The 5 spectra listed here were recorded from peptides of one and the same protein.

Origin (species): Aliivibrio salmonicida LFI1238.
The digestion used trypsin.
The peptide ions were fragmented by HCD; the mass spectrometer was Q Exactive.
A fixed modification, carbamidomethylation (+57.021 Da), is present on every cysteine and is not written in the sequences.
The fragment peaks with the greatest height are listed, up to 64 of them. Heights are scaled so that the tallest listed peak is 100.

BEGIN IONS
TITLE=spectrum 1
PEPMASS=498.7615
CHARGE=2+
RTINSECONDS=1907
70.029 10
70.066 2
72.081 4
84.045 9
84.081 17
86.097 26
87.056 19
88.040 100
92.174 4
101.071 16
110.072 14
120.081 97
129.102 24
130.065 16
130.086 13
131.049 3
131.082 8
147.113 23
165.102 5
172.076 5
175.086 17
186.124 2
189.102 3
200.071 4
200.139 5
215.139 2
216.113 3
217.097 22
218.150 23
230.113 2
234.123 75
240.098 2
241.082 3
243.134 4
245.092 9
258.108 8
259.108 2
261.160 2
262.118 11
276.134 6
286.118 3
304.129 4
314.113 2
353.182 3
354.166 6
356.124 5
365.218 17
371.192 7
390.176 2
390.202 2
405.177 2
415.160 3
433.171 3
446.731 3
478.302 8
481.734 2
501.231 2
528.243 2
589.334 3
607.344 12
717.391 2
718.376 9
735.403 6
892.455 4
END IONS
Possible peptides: {"NFQELFAK": 0.99}
Assignments: 84.05 imm. E-H2O | 84.08 imm. K-NH3 | 86.10 imm. L/I | 87.06 a1 | 101.07 imm. Q | 120.08 imm. F | 129.10 y1-H2O | 130.09 y1-NH3 | 147.11 y1 | 200.14 y2-H2O | 215.14 EL-CO internal | 218.15 y2 | 230.11 QE-CO internal | 234.12 a2 | 240.10 QE-H2O internal | 243.13 EL internal | 245.09 b2-NH3 | 258.11 QE internal | 261.16 LF internal | 262.12 b2 | 276.13 FQ internal | 353.18 QEL-H2O internal | 365.22 y3 | 371.19 QEL internal | 390.18 b3 | 390.20 ELF internal | 405.18 FQE internal | 478.30 y4 | 589.33 y5-H2O | 607.34 y5 | 717.39 y6-H2O | 718.38 y6-NH3 | 735.40 y6

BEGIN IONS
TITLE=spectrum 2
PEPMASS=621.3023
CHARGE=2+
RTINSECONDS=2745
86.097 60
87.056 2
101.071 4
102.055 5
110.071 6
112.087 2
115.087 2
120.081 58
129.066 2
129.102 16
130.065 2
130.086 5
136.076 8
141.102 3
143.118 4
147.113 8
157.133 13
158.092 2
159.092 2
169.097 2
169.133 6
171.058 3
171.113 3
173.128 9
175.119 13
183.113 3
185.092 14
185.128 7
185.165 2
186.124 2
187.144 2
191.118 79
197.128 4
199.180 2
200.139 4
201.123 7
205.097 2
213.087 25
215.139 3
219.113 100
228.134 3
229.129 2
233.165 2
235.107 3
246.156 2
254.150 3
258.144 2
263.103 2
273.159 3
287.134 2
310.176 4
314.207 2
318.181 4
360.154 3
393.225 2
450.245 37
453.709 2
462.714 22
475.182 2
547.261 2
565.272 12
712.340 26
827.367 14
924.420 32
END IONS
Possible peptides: {"AFVPDFDGFAR": 0.99}
Assignments: 112.09 imm. R-NH3 | 120.08 imm. F | 158.09 y1-NH3 | 169.13 VP-CO internal | 175.12 y1 | 185.09 PD-CO internal | 191.12 a2 | 197.13 VP internal | 205.10 GF internal | 213.09 PD internal | 219.11 b2 | 229.13 y2-NH3 | 235.11 DF-CO internal | 246.16 y2 | 263.10 DF internal | 318.18 b3 | 360.15 PDF internal | 393.23 y3 | 450.25 y4 | 453.71 y8-H2O²⁺ | 462.71 y8²⁺ | 475.18 PDFD internal | 547.26 y5-H2O | 565.27 y5 | 712.34 y6 | 827.37 y7 | 924.42 y8

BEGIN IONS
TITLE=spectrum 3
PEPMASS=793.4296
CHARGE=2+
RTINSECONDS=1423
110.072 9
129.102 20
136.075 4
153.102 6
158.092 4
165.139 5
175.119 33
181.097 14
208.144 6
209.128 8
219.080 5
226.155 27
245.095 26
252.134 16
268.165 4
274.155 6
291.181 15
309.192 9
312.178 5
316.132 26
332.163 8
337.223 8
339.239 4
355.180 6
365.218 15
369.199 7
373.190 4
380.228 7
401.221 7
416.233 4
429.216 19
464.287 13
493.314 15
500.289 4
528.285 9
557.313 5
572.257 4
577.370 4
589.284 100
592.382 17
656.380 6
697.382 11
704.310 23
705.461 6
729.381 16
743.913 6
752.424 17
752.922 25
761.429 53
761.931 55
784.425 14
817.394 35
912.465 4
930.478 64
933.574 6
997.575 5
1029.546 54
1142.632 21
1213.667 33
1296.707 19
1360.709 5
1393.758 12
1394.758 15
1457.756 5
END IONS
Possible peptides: {"KPM[+15.9949]ALVILDGYGHR": 0.99}
Assignments: 110.07 imm. H | 136.08 imm. Y | 158.09 y1-NH3 | 175.12 y1 | 208.14 b2-H2O | 209.13 b2-NH3 | 219.08 M[+15.9949]A internal | 226.16 b2 | 245.10 PM[+15.9949] internal | 309.19 b3-CH4SO | 312.18 y2 | 316.13 PM[+15.9949]A internal | 332.16 M[+15.9949]AL internal | 355.18 b3-H2O | 369.20 y3 | 373.19 b3 | 380.23 b4-CH4SO | 429.22 PM[+15.9949]AL internal | 493.31 b5-CH4SO | 528.29 PM[+15.9949]ALV internal | 557.31 b5 | 572.26 y5-NH3 | 589.28 y5 | 592.38 b6-CH4SO | 656.38 b6 | 697.38 y13-CH4SO²⁺ | 704.31 y6 | 705.46 b7-CH4SO | 729.38 y13²⁺ | 761.43 parent-CH4SO²⁺ | 761.93 parent-CH4SO²⁺ 13C | 784.43 parent-H2O²⁺ | 817.39 y7 | 912.47 y8-H2O | 930.48 y8 | 933.57 b9-CH4SO | 997.58 b9 | 1029.55 y9 | 1142.63 y10 | 1213.67 y11 | 1296.71 y12-CH4SO | 1360.71 y12 | 1393.76 y13-CH4SO | 1394.76 y13-CH4SO 13C | 1457.76 y13

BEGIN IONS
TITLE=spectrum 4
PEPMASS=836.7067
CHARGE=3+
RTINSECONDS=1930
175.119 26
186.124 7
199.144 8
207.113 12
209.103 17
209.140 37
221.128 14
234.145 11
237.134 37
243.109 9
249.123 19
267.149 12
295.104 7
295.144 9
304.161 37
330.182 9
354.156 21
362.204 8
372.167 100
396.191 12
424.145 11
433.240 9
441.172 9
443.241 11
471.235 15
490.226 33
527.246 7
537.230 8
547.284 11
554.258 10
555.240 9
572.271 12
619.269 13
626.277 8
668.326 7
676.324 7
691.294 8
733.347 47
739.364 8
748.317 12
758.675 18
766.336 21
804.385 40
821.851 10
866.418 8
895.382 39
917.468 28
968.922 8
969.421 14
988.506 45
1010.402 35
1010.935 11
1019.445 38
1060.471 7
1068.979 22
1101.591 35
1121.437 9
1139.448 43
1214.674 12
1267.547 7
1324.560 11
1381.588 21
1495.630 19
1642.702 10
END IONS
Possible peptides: {"YAHVTFFFNGGKEDEFEGEER": 0.99}
Assignments: 175.12 y1 | 186.12 GK internal | 207.11 a2 | 209.10 AH internal | 209.14 HV-CO internal | 221.13 TF-CO internal | 237.13 HV internal | 249.12 TF internal | 267.15 FF-CO internal | 295.14 FF internal | 304.16 y2 | 354.16 b3-H2O | 372.17 b3 | 396.19 TFF internal | 443.24 a4 | 471.24 b4 | 490.23 y4 | 619.27 y5 | 691.29 y12²⁺ | 748.32 y13²⁺ | 758.68 y19³⁺ | 766.34 y6 | 821.85 y14²⁺ | 866.42 b7 | 895.38 y7 | 968.92 y16²⁺ | 969.42 y16²⁺ 13C | 1010.40 y8 | 1010.94 y17-NH3²⁺ | 1019.45 y17²⁺ | 1060.47 y18-NH3²⁺ | 1068.98 y18²⁺ | 1121.44 y9-H2O | 1139.45 y9 | 1267.55 y10 | 1324.56 y11 | 1381.59 y12 | 1495.63 y13 | 1642.70 y14

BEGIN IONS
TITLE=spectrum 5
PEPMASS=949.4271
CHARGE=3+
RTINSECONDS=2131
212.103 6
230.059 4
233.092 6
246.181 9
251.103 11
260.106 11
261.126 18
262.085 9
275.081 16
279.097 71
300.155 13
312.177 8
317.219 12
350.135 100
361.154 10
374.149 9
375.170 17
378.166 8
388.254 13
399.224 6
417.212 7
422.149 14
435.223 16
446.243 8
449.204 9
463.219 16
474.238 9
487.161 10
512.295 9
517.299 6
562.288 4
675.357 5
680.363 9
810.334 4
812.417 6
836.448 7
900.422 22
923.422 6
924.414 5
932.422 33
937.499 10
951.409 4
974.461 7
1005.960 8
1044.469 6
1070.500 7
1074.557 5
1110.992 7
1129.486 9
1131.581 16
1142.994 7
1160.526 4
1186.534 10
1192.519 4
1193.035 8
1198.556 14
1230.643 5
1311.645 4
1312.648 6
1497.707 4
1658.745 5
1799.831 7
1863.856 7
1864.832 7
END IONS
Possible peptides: {"YDAIVCNFPNCDM[+15.9949]VGHTGVYEAAVK": 0.99}
Assignments: 212.10 PN internal | 246.18 y2 | 251.10 a2 | 260.11 VC internal | 275.08 CN internal | 279.10 b2 | 300.16 DAI internal | 317.22 y3 | 350.14 b3 | 374.15 VCN internal | 388.25 y4 | 399.22 DAIV internal | 422.15 CNF internal | 435.22 a4 | 449.20 GVYE internal | 463.22 b4 | 487.16 PNCD internal | 517.30 y5 | 562.29 b5 | 680.36 y6 | 836.45 y8 | 900.42 y17-CH4SO²⁺ | 923.42 y17-H2O²⁺ | 932.42 y17²⁺ | 937.50 y9 | 1005.96 y18²⁺ | 1074.56 y10 | 1110.99 y20-CH4SO²⁺ | 1131.58 y11 | 1142.99 y20²⁺ | 1160.53 y21-CH4SO²⁺ | 1192.52 y21²⁺ | 1230.64 y12 | 1799.83 y17-CH4SO

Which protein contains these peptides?
2,3-bisphosphoglycerate-independent phosphoglycerate mutase (gpmI, B6EHF5).

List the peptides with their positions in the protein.
KPMALVILDGYGHR (11-24), NFQELFAK (173-180), AFVPDFDGFAR (278-288), YAHVTFFFNGGKEDEFEGEER (341-361), YDAIVCNFPNCDMVGHTGVYEAAVK (396-420).

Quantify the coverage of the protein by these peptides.
The sequence coverage is 79 of 516 residues, equal to 15%.